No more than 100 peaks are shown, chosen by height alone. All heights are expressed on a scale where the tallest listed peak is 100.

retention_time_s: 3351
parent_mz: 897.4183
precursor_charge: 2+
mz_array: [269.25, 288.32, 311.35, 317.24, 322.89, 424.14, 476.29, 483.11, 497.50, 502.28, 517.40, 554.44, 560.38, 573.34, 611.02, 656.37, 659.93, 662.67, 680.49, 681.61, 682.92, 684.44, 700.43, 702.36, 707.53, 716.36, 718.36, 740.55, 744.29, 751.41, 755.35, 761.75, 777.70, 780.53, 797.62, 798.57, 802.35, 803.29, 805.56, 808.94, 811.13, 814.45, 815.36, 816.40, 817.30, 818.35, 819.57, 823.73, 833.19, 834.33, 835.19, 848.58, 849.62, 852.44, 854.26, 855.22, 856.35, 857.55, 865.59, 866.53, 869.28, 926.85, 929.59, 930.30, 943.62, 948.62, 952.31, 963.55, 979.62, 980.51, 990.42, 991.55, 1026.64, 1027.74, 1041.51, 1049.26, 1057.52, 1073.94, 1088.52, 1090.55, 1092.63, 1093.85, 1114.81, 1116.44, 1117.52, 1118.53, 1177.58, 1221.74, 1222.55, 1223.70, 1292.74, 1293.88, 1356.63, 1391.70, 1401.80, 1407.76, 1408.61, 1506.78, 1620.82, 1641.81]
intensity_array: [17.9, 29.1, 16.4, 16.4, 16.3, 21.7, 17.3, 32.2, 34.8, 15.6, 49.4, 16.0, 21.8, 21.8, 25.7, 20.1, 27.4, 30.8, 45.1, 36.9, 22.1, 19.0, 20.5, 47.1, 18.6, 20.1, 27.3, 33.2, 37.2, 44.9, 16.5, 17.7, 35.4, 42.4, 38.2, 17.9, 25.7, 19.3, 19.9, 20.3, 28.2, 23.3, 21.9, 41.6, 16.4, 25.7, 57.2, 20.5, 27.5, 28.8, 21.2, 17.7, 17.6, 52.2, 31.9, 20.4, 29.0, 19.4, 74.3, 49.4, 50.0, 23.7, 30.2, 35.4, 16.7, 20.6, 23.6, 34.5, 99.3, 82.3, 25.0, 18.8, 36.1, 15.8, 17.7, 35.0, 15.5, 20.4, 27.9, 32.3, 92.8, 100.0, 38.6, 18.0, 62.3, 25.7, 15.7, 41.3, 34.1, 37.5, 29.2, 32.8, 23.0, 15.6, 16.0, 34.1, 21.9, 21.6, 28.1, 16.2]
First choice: GTDLDAELNNAYNDIR, probability 0.99
Formula: C74H116N22O30
Error: -0.4 ppm
Intensity explained: 28%
Source protein: DUF4201 domain-containing protein (TCDM_00116, V5BXZ9)
Measured neutral mass: 1792.822 Da
Residues the ladder does not order: T2-L4, I15-R16
Annotated peaks: 288.32 (y2); 502.28 (b5); 517.40 (y4); 573.34 (b6); 680.49 (y5); 684.44 (b7-H2O); 702.36 (b7); 751.41 (y6); 865.59 (y7); 866.53 (y7 isotope); 869.28 (y15 2+); 929.59 (b9); 979.62 (y8); 1092.63 (y9); 1221.74 (y10); 1222.55 (y10 isotope); 1292.74 (y11); 1391.70 (b13); 1407.76 (y12); 1408.61 (y12 isotope); 1506.78 (b14)

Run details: The sample derives from Trypanosoma cruzi Dm28c. Affinity-purified proteins were run into 4–12% NuPAGE gel, silver-stained, excised and digested in-gel with trypsin; peptides were analysed by nano LC-MS/MS on C18 with an Orbitrap (data-dependent CID). Experimental condition: strain: Dm28c; genotype: wild type. Protease: trypsin. The peptides were measured on LTQ Orbitrap XL ETD. Fragment masses are of low resolution, good to about 0.5 m/z.